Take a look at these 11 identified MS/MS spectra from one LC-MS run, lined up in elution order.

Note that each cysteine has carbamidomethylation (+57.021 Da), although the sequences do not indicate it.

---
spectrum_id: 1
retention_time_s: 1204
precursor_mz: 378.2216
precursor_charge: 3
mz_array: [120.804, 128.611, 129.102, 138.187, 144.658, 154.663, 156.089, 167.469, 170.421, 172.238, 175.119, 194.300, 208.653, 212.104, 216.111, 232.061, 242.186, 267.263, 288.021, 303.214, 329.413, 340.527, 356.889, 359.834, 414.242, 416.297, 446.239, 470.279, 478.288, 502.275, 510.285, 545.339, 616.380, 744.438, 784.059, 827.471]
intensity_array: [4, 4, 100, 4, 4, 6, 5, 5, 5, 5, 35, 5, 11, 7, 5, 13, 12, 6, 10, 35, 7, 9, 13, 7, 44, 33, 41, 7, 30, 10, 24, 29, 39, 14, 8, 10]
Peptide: LKM[Oxidation]QAEIKR
Chance of being right: 0.99
Monoisotopic mass: 1131.6434 Da
Precursor error: -0.4 ppm
Bond coverage: 8 of 8
Protein's organism: Homo sapiens
Peak annotations: 175.119 = y1 | 303.214 = y2 | 416.297 = y3 | 208.653 = y3²⁺ | 545.339 = y4 | 616.380 = y5 | 744.438 = y6 | 446.239 = y7²⁺ | 510.285 = y8²⁺ | 340.527 = y8³⁺ | 242.186 = b2 | 827.471 = y7-CH4SO | 414.242 = y7-CH4SO²⁺ | 478.288 = y8-CH4SO²⁺ | 356.889 = precursor-CH4SO³⁺

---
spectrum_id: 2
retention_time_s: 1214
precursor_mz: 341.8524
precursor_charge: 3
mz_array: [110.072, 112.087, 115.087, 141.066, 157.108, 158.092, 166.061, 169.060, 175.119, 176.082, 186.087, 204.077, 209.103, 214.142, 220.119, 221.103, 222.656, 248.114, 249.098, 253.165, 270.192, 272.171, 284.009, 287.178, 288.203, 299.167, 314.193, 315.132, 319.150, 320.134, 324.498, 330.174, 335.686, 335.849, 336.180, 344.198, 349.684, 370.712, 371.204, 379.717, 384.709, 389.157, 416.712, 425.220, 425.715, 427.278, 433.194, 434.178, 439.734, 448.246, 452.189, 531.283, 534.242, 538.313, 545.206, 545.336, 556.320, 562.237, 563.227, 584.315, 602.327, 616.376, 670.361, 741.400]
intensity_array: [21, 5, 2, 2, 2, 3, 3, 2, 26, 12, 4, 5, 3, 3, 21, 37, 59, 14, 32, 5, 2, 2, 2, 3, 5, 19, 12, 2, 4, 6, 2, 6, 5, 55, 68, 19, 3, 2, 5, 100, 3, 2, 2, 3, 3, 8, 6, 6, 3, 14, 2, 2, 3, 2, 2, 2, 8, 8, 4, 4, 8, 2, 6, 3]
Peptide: QHANERLR
Chance of being right: 0.99
Monoisotopic mass: 1022.5370 Da
Precursor error: -1.6 ppm
Bond coverage: 7 of 7
Protein's organism: Homo sapiens
Peak annotations: 175.119 = y1 | 288.203 = y2 | 222.656 = y3²⁺ | 287.178 = y4²⁺ | 344.198 = y5²⁺ | 379.717 = y6²⁺ | 448.246 = y7²⁺ | 299.167 = y7³⁺ | 425.220 = b7²⁺ | 157.108 = y1-H2O | 158.092 = y1-NH3 | 270.192 = y2-H2O | 427.278 = y3-NH3 | 214.142 = y3-NH3²⁺ | 556.320 = y4-NH3 | 670.361 = y5-NH3 | 335.686 = y5-NH3²⁺ | 741.400 = y6-NH3 | 370.712 = y6-H2O²⁺ | 371.204 = y6-NH3²⁺ | 439.734 = y7-NH3²⁺ | 248.114 = b2-H2O | 249.098 = b2-NH3 | 319.150 = b3-H2O | 320.134 = b3-NH3 | 433.194 = b4-H2O | 434.178 = b4-NH3 | 562.237 = b5-H2O | 335.849 = precursor-H2O³⁺ | 336.180 = precursor-NH3³⁺ | 186.087 = internal-AN | 209.103 = internal-HA | 315.132 = internal-ANE | 452.189 = internal-HANE | 110.072 = H immonium | 112.087 = R-NH3 immonium

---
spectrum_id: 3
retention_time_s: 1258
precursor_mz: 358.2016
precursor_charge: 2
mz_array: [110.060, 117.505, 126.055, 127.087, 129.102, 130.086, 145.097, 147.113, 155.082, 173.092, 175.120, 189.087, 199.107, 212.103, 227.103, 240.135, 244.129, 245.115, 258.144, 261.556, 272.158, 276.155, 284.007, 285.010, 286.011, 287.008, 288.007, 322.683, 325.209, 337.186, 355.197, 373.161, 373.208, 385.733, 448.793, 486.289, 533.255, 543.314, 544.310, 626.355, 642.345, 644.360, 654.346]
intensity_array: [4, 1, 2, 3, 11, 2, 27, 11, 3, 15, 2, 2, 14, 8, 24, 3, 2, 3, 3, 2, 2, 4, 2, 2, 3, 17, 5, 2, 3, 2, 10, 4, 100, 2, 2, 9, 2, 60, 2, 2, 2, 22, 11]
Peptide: ATGLPEK
Chance of being right: 0.99
Monoisotopic mass: 714.3912 Da
Precursor error: -3.6 ppm
Bond coverage: 6 of 6
Protein's organism: Homo sapiens
Peak annotations: 147.113 = y1 | 276.155 = y2 | 373.208 = y3 | 486.289 = y4 | 543.314 = y5 | 272.158 = y5²⁺ | 644.360 = y6 | 322.683 = y6²⁺ | 173.092 = b2 | 129.102 = y1-H2O | 130.086 = y1-NH3 | 258.144 = y2-H2O | 355.197 = y3-H2O | 626.355 = y6-H2O | 155.082 = b2-H2O | 212.103 = b3-H2O | 145.097 = a2 | 199.107 = internal-PE-CO | 227.103 = internal-PE

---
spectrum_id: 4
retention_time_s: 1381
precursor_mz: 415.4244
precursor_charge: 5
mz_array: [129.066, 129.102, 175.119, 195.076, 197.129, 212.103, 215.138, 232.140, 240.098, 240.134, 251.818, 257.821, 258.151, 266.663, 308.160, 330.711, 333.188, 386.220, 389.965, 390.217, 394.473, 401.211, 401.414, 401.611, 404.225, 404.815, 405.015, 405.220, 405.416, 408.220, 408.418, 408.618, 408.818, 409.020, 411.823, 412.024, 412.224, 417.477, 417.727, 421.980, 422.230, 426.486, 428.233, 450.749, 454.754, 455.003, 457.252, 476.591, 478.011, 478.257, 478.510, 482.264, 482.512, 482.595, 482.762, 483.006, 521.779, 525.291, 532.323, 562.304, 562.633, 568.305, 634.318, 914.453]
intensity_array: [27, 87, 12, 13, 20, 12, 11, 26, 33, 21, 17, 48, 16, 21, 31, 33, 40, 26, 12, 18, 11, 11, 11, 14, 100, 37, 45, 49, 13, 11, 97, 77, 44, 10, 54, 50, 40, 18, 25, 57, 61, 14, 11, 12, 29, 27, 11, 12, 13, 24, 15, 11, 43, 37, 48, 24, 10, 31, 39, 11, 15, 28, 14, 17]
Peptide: EQIEKERLEEEKKATGR
Chance of being right: 0.99
Monoisotopic mass: 2072.0862 Da
Precursor error: -0.3 ppm
Bond coverage: 9 of 16
Protein's organism: Homo sapiens
Peak annotations: 175.119 = y1 | 232.140 = y2 | 333.188 = y3 | 404.225 = y4 | 532.323 = y5 | 266.663 = y5²⁺ | 330.711 = y6²⁺ | 482.595 = y12³⁺ | 525.291 = y13³⁺ | 568.305 = y14³⁺ | 258.151 = y5-NH3²⁺ | 450.749 = y8-H2O²⁺ | 240.098 = b2-H2O | 411.823 = precursor-H2O⁵⁺ | 412.024 = precursor-H2O⁵⁺ M+1 | 412.224 = precursor-H2O⁵⁺ M+2

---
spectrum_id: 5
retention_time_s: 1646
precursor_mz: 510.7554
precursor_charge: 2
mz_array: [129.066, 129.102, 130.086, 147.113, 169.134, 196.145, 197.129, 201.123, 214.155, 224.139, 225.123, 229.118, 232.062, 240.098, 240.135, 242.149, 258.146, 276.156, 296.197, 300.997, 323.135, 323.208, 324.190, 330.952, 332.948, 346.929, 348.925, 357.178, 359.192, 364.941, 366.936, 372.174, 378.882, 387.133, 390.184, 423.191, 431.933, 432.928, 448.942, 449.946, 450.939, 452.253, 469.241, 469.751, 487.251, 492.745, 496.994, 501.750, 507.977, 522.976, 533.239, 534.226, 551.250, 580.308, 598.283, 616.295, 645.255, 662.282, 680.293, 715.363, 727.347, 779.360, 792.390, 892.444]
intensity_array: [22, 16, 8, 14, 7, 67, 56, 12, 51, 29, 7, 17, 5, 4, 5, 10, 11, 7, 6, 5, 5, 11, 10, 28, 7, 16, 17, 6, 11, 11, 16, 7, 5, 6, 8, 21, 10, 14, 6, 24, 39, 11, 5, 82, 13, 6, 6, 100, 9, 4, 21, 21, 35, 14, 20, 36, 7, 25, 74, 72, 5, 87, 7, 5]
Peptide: QIVEQM[Oxidation]EK
Chance of being right: 0.99
Monoisotopic mass: 1019.4957 Da
Precursor error: +0.5 ppm
Bond coverage: 7 of 7
Protein's organism: Homo sapiens
Peak annotations: 147.113 = y1 | 276.156 = y2 | 423.191 = y3 | 551.250 = y4 | 680.293 = y5 | 779.360 = y6 | 390.184 = y6²⁺ | 892.444 = y7 | 242.149 = b2 | 129.102 = y1-H2O | 130.086 = y1-NH3 | 258.146 = y2-H2O | 359.192 = y3-CH4SO | 487.251 = y4-CH4SO | 533.239 = y4-H2O | 534.226 = y4-NH3 | 616.295 = y5-CH4SO | 662.282 = y5-H2O | 715.363 = y6-CH4SO | 224.139 = b2-H2O | 225.123 = b2-NH3 | 323.208 = b3-H2O | 324.190 = b3-NH3 | 452.253 = b4-H2O | 580.308 = b5-H2O | 727.347 = b6-H2O | 214.155 = a2 | 501.750 = precursor-H2O²⁺ | 201.123 = internal-VE-CO | 229.118 = internal-VE | 357.178 = internal-VEQ

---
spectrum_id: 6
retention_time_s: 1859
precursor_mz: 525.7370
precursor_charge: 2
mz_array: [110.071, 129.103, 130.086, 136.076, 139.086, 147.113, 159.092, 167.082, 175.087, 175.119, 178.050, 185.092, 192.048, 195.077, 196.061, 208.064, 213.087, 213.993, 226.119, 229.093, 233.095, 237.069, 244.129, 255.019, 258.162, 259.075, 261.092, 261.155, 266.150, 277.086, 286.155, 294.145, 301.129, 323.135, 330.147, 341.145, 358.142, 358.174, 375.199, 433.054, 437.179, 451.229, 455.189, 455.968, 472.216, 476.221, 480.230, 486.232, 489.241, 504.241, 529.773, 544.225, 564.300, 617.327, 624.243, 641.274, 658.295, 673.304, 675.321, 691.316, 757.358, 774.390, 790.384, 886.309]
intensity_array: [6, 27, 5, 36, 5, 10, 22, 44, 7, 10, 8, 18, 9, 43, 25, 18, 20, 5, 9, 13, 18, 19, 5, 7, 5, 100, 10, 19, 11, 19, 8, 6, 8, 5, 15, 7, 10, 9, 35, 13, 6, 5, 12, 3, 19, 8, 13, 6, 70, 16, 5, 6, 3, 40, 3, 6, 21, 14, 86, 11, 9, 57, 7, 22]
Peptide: EM[Oxidation]VWNNNK
Chance of being right: 0.99
Monoisotopic mass: 1049.4600 Da
Precursor error: -0.6 ppm
Bond coverage: 6 of 7
Protein's organism: Homo sapiens
Peak annotations: 147.113 = y1 | 261.155 = y2 | 375.199 = y3 | 489.241 = y4 | 675.321 = y5 | 774.390 = y6 | 277.086 = b2 | 129.103 = y1-H2O | 130.086 = y1-NH3 | 244.129 = y2-NH3 | 358.174 = y3-NH3 | 472.216 = y4-NH3 | 658.295 = y5-NH3 | 757.358 = y6-NH3 | 213.087 = b2-CH4SO | 259.075 = b2-H2O | 358.142 = b3-H2O | 544.225 = b4-H2O | 229.093 = internal-NN | 258.162 = internal-VW-CO | 286.155 = internal-VW | 301.129 = internal-WN | 159.092 = W immonium

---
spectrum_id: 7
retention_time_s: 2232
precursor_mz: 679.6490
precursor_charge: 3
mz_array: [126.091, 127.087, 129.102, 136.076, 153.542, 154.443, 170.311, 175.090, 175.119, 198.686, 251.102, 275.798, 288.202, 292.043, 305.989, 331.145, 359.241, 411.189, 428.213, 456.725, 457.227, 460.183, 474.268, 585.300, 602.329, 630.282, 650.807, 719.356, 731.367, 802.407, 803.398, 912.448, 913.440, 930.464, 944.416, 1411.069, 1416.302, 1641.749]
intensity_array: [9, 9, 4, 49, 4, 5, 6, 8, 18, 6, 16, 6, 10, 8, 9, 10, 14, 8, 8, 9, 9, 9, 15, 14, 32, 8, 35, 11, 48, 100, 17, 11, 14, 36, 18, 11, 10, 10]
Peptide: [Acetyl]-AMQEKAQDYQAEQDALR
Chance of being right: 0.95
Also possible: AMQEK[Acetyl]AQDYQAEQDALR, probability 0.05
Monoisotopic mass: 2035.9269 Da
Precursor error: -0.9 ppm
Bond coverage: 9 of 16
Protein's organism: Homo sapiens
Peak annotations for the first candidate: 175.119 = y1 | 288.202 = y2 | 359.241 = y3 | 474.268 = y4 | 602.329 = y5 | 731.367 = y6 | 802.407 = y7 | 930.464 = y8 | 944.416 = b8 | 585.300 = y5-NH3 | 912.448 = y8-H2O | 913.440 = y8-NH3 | 456.725 = y8-H2O²⁺ | 457.227 = y8-NH3²⁺ | 428.213 = internal-QDAL | 136.076 = Y immonium

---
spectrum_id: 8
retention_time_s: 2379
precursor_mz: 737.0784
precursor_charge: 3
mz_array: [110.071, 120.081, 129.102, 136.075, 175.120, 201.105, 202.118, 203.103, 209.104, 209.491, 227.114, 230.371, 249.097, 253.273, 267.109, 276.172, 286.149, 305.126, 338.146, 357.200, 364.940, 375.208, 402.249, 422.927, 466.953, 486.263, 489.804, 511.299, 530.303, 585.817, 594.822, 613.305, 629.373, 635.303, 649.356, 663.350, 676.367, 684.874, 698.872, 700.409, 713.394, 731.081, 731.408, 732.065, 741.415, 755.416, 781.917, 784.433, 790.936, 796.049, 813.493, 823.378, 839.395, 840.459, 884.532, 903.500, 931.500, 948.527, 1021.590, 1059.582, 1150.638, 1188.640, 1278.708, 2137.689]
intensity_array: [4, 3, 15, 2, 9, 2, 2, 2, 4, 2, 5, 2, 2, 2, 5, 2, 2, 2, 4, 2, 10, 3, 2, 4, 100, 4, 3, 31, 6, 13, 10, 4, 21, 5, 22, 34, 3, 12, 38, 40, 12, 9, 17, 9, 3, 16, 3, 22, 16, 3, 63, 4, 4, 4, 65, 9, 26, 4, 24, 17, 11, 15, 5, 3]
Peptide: SRLEQVAFKEHALAVQVQR
Chance of being right: 0.99
Monoisotopic mass: 2208.2127 Da
Precursor error: +0.3 ppm
Bond coverage: 13 of 18
Protein's organism: Homo sapiens
Peak annotations: 175.120 = y1 | 402.249 = y3 | 530.303 = y4 | 629.373 = y5 | 700.409 = y6 | 813.493 = y7 | 884.532 = y8 | 1021.590 = y9 | 511.299 = y9²⁺ | 1150.638 = y10 | 1278.708 = y11 | 486.263 = b4 | 713.394 = b6 | 357.200 = b6²⁺ | 784.433 = b7 | 931.500 = b8 | 1059.582 = b9 | 1188.640 = b10 | 594.822 = b10²⁺ | 663.350 = b11²⁺ | 698.872 = b12²⁺ | 755.416 = b13²⁺ | 790.936 = b14²⁺ | 840.459 = b15²⁺ | 286.149 = y2-NH3 | 227.114 = b2-NH3 | 585.817 = b10-H2O²⁺ | 781.917 = b14-H2O²⁺ | 903.500 = a8 | 731.081 = precursor-H2O³⁺ | 731.408 = precursor-NH3³⁺ | 209.104 = internal-HA | 249.097 = internal-EH-H2O | 267.109 = internal-EH | 276.172 = internal-FK | 338.146 = internal-EHA | 110.071 = H immonium | 120.081 = F immonium

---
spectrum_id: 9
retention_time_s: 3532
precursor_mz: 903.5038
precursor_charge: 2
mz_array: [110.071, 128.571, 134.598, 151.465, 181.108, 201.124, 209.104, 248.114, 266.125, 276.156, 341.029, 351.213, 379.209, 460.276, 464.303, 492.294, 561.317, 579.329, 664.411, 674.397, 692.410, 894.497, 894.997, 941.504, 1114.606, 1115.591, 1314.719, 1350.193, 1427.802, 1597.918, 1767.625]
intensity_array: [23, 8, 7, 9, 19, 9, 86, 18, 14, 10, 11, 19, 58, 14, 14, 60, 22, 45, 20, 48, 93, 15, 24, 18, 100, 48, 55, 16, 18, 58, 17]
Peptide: HAGLLSLPDISLEALQ[Deamidated]K
Chance of being right: 0.99
Monoisotopic mass: 1804.9935 Da
Precursor error: -0.2 ppm
Bond coverage: 8 of 16
Protein's organism: Homo sapiens
Peak annotations: 276.156 = y2 | 460.276 = y4 | 1114.606 = y10 | 1314.719 = y12 | 1427.802 = y13 | 1597.918 = y15 | 209.104 = b2 | 266.125 = b3 | 379.209 = b4 | 492.294 = b5 | 579.329 = b6 | 692.410 = b7 | 248.114 = b3-H2O | 561.317 = b6-H2O | 674.397 = b7-H2O | 181.108 = a2 | 351.213 = a4 | 664.411 = a7 | 894.497 = precursor-H2O²⁺ | 894.997 = precursor-NH3²⁺ | 201.124 = internal-LS | 110.071 = H immonium

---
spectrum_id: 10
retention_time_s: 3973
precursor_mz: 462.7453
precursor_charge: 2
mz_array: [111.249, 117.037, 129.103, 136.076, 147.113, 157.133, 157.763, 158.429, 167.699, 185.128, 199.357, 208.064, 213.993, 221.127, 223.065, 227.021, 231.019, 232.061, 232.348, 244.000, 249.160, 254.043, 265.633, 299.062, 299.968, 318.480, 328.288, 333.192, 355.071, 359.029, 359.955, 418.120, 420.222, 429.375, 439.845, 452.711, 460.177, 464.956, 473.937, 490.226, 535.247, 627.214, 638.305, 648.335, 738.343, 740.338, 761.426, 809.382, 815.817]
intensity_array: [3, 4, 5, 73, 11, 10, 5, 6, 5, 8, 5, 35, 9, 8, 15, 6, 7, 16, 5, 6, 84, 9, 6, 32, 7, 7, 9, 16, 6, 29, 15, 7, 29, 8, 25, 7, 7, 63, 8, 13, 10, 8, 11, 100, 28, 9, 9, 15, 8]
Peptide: YILDSWK
Chance of being right: 0.99
Monoisotopic mass: 923.4753 Da
Precursor error: +0.8 ppm
Bond coverage: 6 of 6
Protein's organism: Homo sapiens
Peak annotations: 147.113 = y1 | 333.192 = y2 | 420.222 = y3 | 535.247 = y4 | 648.335 = y5 | 761.426 = y6 | 129.103 = y1-H2O | 249.160 = a2 | 136.076 = Y immonium

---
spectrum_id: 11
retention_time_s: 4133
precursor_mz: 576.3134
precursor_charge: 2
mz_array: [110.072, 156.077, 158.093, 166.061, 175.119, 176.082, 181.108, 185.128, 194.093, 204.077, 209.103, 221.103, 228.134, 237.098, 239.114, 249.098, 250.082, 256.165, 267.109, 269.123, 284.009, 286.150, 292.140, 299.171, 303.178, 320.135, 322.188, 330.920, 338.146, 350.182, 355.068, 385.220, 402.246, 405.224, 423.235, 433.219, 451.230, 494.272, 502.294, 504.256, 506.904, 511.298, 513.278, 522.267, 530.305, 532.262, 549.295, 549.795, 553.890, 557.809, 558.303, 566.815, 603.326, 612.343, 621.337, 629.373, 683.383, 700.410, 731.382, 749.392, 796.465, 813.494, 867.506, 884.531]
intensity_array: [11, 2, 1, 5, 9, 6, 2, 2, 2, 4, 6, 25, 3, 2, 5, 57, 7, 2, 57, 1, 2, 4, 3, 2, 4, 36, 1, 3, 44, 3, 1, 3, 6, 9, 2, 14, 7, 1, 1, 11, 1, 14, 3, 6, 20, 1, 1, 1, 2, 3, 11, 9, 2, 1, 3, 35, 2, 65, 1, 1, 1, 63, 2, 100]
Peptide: EHALAVQVQR isolated at M+1
Chance of being right: 0.90
Monoisotopic mass: 1149.6255 Da
Bond coverage: 9 of 9
Protein's organism: Homo sapiens
Peak annotations: 175.119 = y1 | 303.178 = y2 | 402.246 = y3 | 530.305 = y4 | 629.373 = y5 | 700.410 = y6 | 813.494 = y7 | 884.531 = y8 | 511.298 = y9²⁺ | 267.109 = b2 | 338.146 = b3 | 451.230 = b4 | 522.267 = b5 | 621.337 = b6 | 749.392 = b7 | 158.093 = y1-NH3 | 286.150 = y2-NH3 | 385.220 = y3-NH3 | 513.278 = y4-NH3 | 612.343 = y5-NH3 | 683.383 = y6-NH3 | 796.465 = y7-NH3 | 867.506 = y8-NH3 | 249.098 = b2-H2O | 320.135 = b3-H2O | 433.219 = b4-H2O | 504.256 = b5-H2O | 603.326 = b6-H2O | 731.382 = b7-H2O | 239.114 = a2 | 423.235 = a4 | 494.272 = a5 | 566.815 = precursor-H2O²⁺ | 181.108 = internal-HA-CO | 185.128 = internal-AL | 209.103 = internal-HA | 228.134 = internal-VQ | 256.165 = internal-ALA | 299.171 = internal-AVQ | 322.188 = internal-HAL | 110.072 = H immonium

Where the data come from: Species sampled: Homo sapiens. Proteins were cut into peptides with trypsin. Frag. method: HCD.